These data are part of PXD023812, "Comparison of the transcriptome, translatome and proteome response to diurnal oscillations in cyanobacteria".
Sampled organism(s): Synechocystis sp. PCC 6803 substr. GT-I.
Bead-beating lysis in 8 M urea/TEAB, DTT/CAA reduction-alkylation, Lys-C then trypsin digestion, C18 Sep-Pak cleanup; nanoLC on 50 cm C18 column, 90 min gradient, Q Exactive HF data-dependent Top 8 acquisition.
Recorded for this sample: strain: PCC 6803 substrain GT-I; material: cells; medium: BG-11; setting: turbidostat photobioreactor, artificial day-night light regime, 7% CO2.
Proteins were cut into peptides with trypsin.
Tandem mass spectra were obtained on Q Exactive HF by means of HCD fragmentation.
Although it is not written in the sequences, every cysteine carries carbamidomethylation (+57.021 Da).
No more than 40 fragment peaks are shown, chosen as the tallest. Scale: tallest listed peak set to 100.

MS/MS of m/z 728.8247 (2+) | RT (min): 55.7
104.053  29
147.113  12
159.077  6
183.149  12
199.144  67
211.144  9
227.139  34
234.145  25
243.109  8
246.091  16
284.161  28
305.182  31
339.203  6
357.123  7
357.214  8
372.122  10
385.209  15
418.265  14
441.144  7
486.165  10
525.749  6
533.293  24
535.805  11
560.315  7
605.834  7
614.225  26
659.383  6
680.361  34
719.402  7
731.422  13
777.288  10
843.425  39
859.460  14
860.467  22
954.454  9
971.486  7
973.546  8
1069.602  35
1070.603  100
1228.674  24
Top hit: (pyro)-QEMNQYFDIASK (0.99)
Formula: C64H93N15O22S | Monoisotopic mass: 1455.6340 Da | Precursor mass error: +0.6 ppm | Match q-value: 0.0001 | Organism: Synechocystis sp. | Order not fixed by the main ion series: Q1-M3
Ions assigned: 104.053 (imm. M), 147.113 (y1), 234.145 (y2), 305.182 (y3), 372.122 (b3), 418.265 (y4), 486.165 (b4), 533.293 (y5), 614.225 (b5), 680.361 (y6), 777.288 (b6), 843.425 (y7), 954.454 (y8-NH3), 971.486 (y8)